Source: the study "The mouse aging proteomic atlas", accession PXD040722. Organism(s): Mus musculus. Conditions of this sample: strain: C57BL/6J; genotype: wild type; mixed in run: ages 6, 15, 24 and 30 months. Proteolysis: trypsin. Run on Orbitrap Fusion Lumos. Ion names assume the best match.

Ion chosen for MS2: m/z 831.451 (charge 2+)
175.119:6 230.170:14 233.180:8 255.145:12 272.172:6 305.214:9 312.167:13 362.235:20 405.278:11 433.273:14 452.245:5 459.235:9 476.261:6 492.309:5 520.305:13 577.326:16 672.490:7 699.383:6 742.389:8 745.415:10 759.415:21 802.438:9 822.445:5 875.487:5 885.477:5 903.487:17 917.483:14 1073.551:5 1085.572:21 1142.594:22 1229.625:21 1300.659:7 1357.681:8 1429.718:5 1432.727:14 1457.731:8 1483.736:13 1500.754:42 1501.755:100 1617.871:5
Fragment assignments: 175.119 y1+, 272.172 y2+, 476.261 y4+, 759.415 y7+, 917.483 y9+, 1085.572 y11+, 1142.594 y12+, 1229.625 y13+, 1300.659 y14+, 362.235 b1+, 433.273 b2+, 520.305 b3+, 577.326 b4+, 745.415 b6+, 802.438 b7+, 903.487 b8+, 1073.551 b10+, 255.145 y2-NH3+, 312.167 y3-NH3+, 459.235 y4-NH3+, 742.389 y7-NH3+, 885.477 b8-H2O+, 405.278 a2+, 492.309 a3+, 875.487 a8+, 822.445 precursor-H2O++, 305.214 cleaved tag
Match: (+304.21)-GASGPAGTP(+15.99)GLFGPR
ID confidence: 75%
Alternatives: nothing close
Observed mass: 1660.887 Da